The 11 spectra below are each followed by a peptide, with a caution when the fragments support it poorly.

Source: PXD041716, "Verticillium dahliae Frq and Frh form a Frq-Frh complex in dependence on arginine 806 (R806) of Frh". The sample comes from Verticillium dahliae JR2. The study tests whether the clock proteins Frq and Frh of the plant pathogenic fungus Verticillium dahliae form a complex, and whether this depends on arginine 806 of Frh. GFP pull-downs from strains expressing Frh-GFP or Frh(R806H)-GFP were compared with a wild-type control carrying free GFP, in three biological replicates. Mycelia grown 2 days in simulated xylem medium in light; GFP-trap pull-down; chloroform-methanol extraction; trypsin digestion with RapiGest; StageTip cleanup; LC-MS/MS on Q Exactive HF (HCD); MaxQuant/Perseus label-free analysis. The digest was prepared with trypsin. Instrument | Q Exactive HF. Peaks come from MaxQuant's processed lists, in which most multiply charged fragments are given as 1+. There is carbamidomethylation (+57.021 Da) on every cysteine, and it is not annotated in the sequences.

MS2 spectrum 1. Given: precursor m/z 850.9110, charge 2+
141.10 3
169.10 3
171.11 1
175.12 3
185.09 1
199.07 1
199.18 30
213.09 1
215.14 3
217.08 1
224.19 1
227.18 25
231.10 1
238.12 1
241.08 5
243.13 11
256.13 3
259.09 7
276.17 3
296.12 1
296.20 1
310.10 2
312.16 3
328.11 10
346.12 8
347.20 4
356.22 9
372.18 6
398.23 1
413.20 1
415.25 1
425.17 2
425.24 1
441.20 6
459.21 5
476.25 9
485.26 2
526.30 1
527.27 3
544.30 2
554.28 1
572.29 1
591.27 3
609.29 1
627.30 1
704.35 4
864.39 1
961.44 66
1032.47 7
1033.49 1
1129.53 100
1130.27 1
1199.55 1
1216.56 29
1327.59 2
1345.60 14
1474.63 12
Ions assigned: 175.12 [y1 +R], 276.17 [y2 +T], 347.20 [y3 +A], 476.25 [y4 +E], 591.27 [y5 +D], 704.35 [y6 +L], 864.39 [y7 +C], 961.44 [y8 +P], 1032.47 [y9 +A], 1129.53 [y10 +P], 1216.56 [y11 +S], 1345.60 [y12 +E], 1474.63 [y13 +E], 227.18 [b2 +IL], 356.22 [b3 +E], 485.26 [b4 +E], 572.29 [b5 +S], 1327.59 [y12-H2O], 554.28 [b5-H2O], 199.18 [a2], 544.30 [a5], 141.10 [internal PA-CO], 169.10 [internal PA], 185.09 [internal SP], 199.07 [internal ES-H2O], 215.14 [internal LE-CO], 217.08 [internal ES], 231.10 [internal EE-CO], 238.12 [internal SPA-H2O], 241.08 [internal EE-H2O], 243.13 [internal LE], 256.13 [internal SPA], 259.09 [internal EE], 328.11 [internal EES-H2O], 346.12 [internal EES], 372.18 [internal LEE], 459.21 [internal LEES]
Proposed peptide: ILEESPAPCLDEATR
Match confidence: 99%
Could also be: none
Calculated mass: 1699.8087 Da
Source protein: Methylcrotonoyl-CoA carboxylase subunit alpha (BJF96_g6294, A0A2J8FHI3)

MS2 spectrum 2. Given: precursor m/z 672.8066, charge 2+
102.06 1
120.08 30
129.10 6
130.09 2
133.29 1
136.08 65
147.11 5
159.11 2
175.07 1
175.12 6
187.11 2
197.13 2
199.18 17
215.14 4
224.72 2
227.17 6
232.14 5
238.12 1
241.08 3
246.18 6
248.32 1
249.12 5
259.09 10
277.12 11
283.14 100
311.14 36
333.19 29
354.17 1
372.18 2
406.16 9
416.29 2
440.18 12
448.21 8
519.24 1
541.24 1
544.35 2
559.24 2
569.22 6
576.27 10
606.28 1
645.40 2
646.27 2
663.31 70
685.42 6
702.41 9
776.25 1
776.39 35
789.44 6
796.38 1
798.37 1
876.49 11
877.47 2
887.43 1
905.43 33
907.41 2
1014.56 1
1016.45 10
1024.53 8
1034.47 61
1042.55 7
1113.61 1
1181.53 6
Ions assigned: 175.12 [y1 +R], 232.14 [y2 +G], 333.19 [y3 +T], 448.21 [y4 +D], 576.27 [y5 +Q], 663.31 [y6 +S], 776.39 [y7 +I], 905.43 [y8 +E], 1034.47 [y9 +E], 1181.53 [y10 +F], 311.14 [b2 +YF], 440.18 [b3 +E], 569.22 [b4 +E], 559.24 [y5-NH3], 646.27 [y6-NH3], 1016.45 [y9-H2O], 283.14 [a2], 241.08 [internal EE-H2O], 249.12 [internal FE-CO], 259.09 [internal EE], 277.12 [internal FE], 354.17 [internal EEI-H2O], 372.18 [internal EEI], 406.16 [internal FEE], 102.06 [imm(E)], 120.08 [imm(F)], 136.08 [imm(Y)]
Proposed peptide: YFEEISQDTGR
Match confidence: 99%
Could also be: none
Calculated mass: 1343.5994 Da

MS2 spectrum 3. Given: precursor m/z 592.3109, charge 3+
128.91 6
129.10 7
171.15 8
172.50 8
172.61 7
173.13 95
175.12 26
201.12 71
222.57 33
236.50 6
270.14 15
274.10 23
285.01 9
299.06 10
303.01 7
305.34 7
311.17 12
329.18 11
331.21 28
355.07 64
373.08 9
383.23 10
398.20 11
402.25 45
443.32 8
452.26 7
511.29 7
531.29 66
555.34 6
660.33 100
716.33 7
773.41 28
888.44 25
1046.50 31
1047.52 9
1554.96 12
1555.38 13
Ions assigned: 175.12 [y1 +R], 331.21 [y3 +GV], 402.25 [y4 +A], 531.29 [y5 +E], 660.33 [y6 +E], 773.41 [y7 +I], 888.44 [y8 +D], 1046.50 [y10 +SA], 201.12 [b2 +TV], 270.14 [b3-H2O], 383.23 [b4-H2O], 511.29 [b5-H2O], 173.13 [a2], 274.10 [internal SAD], 329.18 [internal SIQ]
Proposed peptide: TVSIQSISADIEEAGVR
Match confidence: 99%
Could also be: none
Calculated mass: 1773.9109 Da

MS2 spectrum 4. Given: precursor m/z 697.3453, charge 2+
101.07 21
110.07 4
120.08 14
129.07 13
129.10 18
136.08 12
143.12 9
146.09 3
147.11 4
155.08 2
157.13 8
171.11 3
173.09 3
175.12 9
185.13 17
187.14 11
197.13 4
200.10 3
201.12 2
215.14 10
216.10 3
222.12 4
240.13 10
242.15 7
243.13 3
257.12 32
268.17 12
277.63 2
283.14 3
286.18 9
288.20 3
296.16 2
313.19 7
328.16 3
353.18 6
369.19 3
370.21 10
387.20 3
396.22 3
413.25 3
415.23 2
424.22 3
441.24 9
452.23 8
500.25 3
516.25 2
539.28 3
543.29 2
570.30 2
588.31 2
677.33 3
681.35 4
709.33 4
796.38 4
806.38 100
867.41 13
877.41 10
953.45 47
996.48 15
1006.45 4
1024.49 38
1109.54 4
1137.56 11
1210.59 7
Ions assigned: 175.12 [y1 +R], 452.23 [y4 +GYG], 709.33 [y7 +GAE], 806.38 [y8 +P], 953.45 [y9 +F], 1024.49 [y10 +A], 1137.56 [y11 +L], 129.07 [b2 +GA], 257.12 [b3 +Q], 370.21 [b4 +L], 441.24 [b5 +A], 588.31 [b6 +F], 353.18 [b4-NH3], 424.22 [b5-NH3], 570.30 [b6-H2O], 101.07 [a2], 413.25 [a5], 155.08 [internal PG], 157.13 [internal LA-CO], 185.13 [internal LA], 200.10 [internal AQ], 242.15 [internal QL], 313.19 [internal AQL], 120.08 [imm(F)], 136.08 [imm(Y)]
Proposed peptide: GAQLAFPGAEGYGR
Match confidence: 99%
Could also be: none
Calculated mass: 1392.6786 Da

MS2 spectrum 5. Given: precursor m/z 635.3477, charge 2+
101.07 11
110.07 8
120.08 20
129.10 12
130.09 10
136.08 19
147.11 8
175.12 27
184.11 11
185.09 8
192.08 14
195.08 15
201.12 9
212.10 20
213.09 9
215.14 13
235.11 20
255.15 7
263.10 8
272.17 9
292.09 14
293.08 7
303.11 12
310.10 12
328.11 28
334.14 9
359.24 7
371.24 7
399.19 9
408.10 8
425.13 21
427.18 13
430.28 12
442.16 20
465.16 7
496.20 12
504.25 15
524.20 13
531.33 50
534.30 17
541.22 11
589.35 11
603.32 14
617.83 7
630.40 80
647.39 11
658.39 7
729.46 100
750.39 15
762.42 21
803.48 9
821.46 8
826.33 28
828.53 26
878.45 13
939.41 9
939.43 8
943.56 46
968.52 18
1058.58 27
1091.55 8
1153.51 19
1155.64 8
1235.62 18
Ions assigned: 175.12 [y1 +R], 359.24 [y3 +AL], 430.28 [y4 +A], 531.33 [y5 +T], 630.40 [y6 +V], 729.46 [y7 +V], 828.53 [y8 +V], 943.56 [y9 +D], 1058.58 [y10 +D], 1155.64 [y11 +P], 212.10 [b2 +NP], 442.16 [b4 +DD], 541.22 [b5 +V], 195.08 [b2-NH3], 310.10 [b3-NH3], 425.13 [b4-NH3], 524.20 [b5-NH3], 184.11 [a2], 185.09 [internal PD-CO], 201.12 [internal VT], 213.09 [internal PD], 328.11 [internal PDD], 427.18 [internal PDDV]
Proposed peptide: NPDDVVVTAALR
Match confidence: 90%
Could also be: none
Calculated mass: 1268.6725 Da
Source protein: 3-ketoacyl-CoA thiolase (BJF96_g2955, A0A2J8E927)

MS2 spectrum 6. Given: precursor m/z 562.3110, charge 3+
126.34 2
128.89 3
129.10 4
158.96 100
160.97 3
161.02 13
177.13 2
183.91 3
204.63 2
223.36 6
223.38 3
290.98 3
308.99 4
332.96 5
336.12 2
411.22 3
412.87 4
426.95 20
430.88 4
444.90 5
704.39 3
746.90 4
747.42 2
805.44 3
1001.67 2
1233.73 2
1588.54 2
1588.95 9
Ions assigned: 704.39 [y6], 805.44 [y7 +T], 746.90 [b13-H2O(2+)]
Proposed peptide: KHRPTM[Oxidation]LTTDLSLR
Match confidence: 60%
Could also be: none

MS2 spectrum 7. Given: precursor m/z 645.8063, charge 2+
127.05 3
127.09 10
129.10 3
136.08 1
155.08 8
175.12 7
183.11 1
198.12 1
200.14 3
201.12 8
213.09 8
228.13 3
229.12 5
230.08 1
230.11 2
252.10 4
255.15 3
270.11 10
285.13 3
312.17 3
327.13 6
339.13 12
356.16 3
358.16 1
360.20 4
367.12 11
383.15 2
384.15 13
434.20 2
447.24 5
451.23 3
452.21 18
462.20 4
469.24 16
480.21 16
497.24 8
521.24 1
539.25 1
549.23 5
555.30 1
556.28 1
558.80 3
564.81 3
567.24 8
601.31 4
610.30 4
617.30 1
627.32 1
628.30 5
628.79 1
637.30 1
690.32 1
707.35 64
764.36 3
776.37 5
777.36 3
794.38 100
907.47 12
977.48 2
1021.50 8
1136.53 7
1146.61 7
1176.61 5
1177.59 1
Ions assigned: 175.12 [y1 +R], 360.20 [y3 +GQ], 447.24 [y4 +S], 610.30 [y5 +Y], 707.35 [y6 +P], 794.38 [y7 +S], 907.47 [y8 +I], 1021.50 [y9 +N], 1136.53 [y10 +D], 617.30 [y11(2+) +P], 155.08 [b2 +GP], 270.11 [b3 +D], 384.15 [b4 +N], 497.24 [b5 +I], 690.32 [y6-NH3], 776.37 [y7-H2O], 777.36 [y7-NH3], 252.10 [b3-H2O], 367.12 [b4-NH3], 480.21 [b5-NH3], 567.24 [b6-NH3], 127.09 [a2], 356.16 [a4], 469.24 [a5], 637.30 [precursor-NH3(2+)], 183.11 [internal IS-H2O], 200.14 [internal NI-CO], 201.12 [internal IS], 213.09 [internal PD], 228.13 [internal NI], 230.08 [internal DN], 327.13 [internal PDN], 136.08 [imm(Y)]
Proposed peptide: GPDNISPYSGQR
Match confidence: 99%
Could also be: none
Calculated mass: 1289.6000 Da

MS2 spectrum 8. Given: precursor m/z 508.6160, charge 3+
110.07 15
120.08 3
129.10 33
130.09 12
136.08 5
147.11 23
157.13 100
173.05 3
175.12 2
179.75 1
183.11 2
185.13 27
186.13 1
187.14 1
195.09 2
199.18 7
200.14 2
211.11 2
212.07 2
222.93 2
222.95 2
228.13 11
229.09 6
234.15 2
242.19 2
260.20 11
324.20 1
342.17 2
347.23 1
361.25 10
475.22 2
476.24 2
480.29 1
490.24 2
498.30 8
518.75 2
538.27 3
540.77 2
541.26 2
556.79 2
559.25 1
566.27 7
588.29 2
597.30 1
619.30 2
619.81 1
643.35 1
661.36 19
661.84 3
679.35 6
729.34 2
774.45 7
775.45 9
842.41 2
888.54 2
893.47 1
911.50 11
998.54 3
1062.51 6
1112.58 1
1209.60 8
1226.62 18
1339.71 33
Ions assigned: 147.11 [y1 +K], 260.20 [y2 +I], 361.25 [y3 +T], 498.30 [y4 +H], 661.36 [y5 +Y], 774.45 [y6 +I], 911.50 [y7 +H], 998.54 [y8 +S], 1112.58 [y9 +N], 556.79 [y9(2+)], 1226.62 [y10 +N], 1339.71 [y11 +L], 185.13 [b2 +AL], 129.10 [y1-H2O], 130.09 [y1-NH3], 242.19 [y2-H2O], 480.29 [y4-H2O], 643.35 [y5-H2O], 1209.60 [y10-NH3], 661.84 [y11-NH3(2+)], 157.13 [a2], 200.14 [internal LN-CO], 228.13 [internal LN], 229.09 [internal NN], 342.17 [internal LNN], 110.07 [imm(H)], 136.08 [imm(Y)]
Proposed peptide: ALLNNSHIYHTIK
Match confidence: 99%
Could also be: none
Calculated mass: 1522.8256 Da
Source protein: Dihydrolipoyl dehydrogenase (BJF96_g10033, A0A2J8D0L6)

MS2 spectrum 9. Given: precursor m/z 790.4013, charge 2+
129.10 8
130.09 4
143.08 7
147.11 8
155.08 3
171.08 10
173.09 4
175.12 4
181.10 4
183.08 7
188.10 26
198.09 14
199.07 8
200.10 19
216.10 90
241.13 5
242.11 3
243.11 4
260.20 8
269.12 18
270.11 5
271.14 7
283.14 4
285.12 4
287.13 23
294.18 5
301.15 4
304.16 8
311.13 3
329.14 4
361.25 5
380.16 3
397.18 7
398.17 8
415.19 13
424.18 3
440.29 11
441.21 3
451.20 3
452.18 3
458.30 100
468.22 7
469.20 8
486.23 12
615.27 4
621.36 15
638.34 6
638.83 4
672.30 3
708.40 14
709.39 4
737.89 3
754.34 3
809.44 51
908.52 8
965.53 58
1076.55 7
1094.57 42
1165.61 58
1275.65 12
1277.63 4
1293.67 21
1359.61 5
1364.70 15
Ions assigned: 147.11 [y1 +K], 260.20 [y2 +I], 361.25 [y3 +T], 458.30 [y4 +P], 621.36 [y5 +Y], 708.40 [y6 +S], 809.44 [y7 +T], 908.52 [y8 +V], 965.53 [y9 +G], 1094.57 [y10 +E], 1165.61 [y11 +A], 1293.67 [y12 +Q], 1364.70 [y13 +A], 216.10 [b2 +NT], 287.13 [b3 +A], 415.19 [b4 +Q], 486.23 [b5 +A], 615.27 [b6 +E], 672.30 [b7 +G], 129.10 [y1-H2O], 130.09 [y1-NH3], 440.29 [y4-H2O], 638.83 [y12-NH3(2+)], 198.09 [b2-H2O], 199.07 [b2-NH3], 269.12 [b3-H2O], 270.11 [b3-NH3], 397.18 [b4-H2O], 398.17 [b4-NH3], 469.20 [b5-NH3], 754.34 [b8-NH3], 188.10 [a2], 155.08 [internal TA-H2O], 173.09 [internal TA], 200.10 [internal AQ], 271.14 [internal AQA], 283.14 [internal TAQ-H2O], 301.15 [internal TAQ], 311.13 [internal QAE-H2O], 329.14 [internal QAE]
Proposed peptide: NTAQAEGVTSYPTIK
Match confidence: 99%
Could also be: none
Calculated mass: 1578.7890 Da

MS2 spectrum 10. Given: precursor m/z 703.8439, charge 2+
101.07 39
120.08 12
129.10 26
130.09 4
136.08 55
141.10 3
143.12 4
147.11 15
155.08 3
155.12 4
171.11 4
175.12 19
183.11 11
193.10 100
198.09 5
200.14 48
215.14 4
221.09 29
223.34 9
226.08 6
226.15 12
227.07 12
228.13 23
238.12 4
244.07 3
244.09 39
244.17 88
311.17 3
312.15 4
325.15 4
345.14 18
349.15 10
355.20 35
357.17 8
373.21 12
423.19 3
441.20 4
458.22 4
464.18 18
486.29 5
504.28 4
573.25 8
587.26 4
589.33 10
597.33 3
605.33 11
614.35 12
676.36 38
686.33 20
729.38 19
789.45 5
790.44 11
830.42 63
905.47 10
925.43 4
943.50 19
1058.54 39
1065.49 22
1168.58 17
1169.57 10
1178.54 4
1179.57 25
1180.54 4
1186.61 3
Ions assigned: 147.11 [y1 +K], 244.17 [y2 +P], 373.21 [y3 +E], 486.29 [y4 +I], 614.35 [y5 +Q], 729.38 [y6 +D], 830.42 [y7 +T], 1058.54 [y9 +DI], 1186.61 [y10 +Q], 221.09 [b2 +GY], 349.15 [b3 +Q], 464.18 [b4 +D], 129.10 [y1-H2O], 130.09 [y1-NH3], 226.15 [y2-H2O], 355.20 [y3-H2O], 597.33 [y5-NH3], 1168.58 [y10-H2O], 1169.57 [y10-NH3], 193.10 [a2], 215.14 [internal IT], 244.09 [internal QD], 345.14 [internal TDQ], 458.22 [internal QDIT], 101.07 [imm(Q)], 136.08 [imm(Y)]
Proposed peptide: GYQDITDQIEPK
Match confidence: 99%
Could also be: none
Calculated mass: 1405.6725 Da

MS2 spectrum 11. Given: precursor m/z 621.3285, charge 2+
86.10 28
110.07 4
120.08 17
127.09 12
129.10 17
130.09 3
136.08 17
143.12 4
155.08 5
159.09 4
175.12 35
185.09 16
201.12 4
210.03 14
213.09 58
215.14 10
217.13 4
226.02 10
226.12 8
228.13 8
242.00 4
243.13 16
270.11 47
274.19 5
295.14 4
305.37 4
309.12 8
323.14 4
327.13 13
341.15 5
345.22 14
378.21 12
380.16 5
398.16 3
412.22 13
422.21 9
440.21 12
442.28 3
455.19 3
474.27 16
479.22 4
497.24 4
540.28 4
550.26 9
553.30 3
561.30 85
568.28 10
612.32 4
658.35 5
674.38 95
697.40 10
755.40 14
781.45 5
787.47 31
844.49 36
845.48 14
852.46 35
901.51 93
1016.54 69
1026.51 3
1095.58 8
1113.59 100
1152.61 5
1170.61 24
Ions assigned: 175.12 [y1 +R], 474.27 [y4 +VEA], 561.30 [y5 +S], 658.35 [y6 +P], 755.40 [y7 +P], 378.21 [y7(2+)], 852.46 [y8 +P], 243.13 [b2 +IE], 215.14 [a2], 612.32 [precursor-H2O(2+)], 86.10 [imm(L/I)], 120.08 [imm(F)]
Proposed peptide: IEFPPPSVEAR
Match confidence: 98%
Could also be: none
Calculated mass: 1240.6452 Da
Source protein: 26S proteasome regulatory subunit 8 homolog (BJF96_g541, A0A2J8D8Q1)